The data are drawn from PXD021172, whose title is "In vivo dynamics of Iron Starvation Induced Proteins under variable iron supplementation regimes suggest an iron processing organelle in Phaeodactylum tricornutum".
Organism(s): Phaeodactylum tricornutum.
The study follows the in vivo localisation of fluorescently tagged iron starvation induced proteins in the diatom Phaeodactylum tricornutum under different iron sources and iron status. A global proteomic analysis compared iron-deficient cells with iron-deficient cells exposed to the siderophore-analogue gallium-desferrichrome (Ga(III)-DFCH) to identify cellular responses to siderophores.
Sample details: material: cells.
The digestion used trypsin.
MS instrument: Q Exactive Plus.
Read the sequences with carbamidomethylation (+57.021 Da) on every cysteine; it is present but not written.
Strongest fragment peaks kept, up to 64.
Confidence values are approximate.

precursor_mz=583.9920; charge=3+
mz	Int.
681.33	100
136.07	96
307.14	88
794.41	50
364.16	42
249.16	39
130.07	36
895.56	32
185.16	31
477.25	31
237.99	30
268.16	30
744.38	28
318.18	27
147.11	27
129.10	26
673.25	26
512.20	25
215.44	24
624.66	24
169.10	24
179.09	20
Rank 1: YLEPAVALVLGFIGCK
Confidence: high, 90%
Chemical formula: C83H132N18O21S | Calculated mass: 1748.9535 Da | Precursor error: +0.4 ppm | Cleavages seen: 7 of 15
Peak assignments:
- y6, 681.33
- imm(Y), 136.07
- y2, 307.14
- y7, 794.41
- y3, 364.16
- a2, 249.16
- y4, 477.25
- int PAV, 268.16
- b7, 744.38
- int LGF, 318.18
- y1, 147.11
- y1-18, 129.10
- int PA, 169.10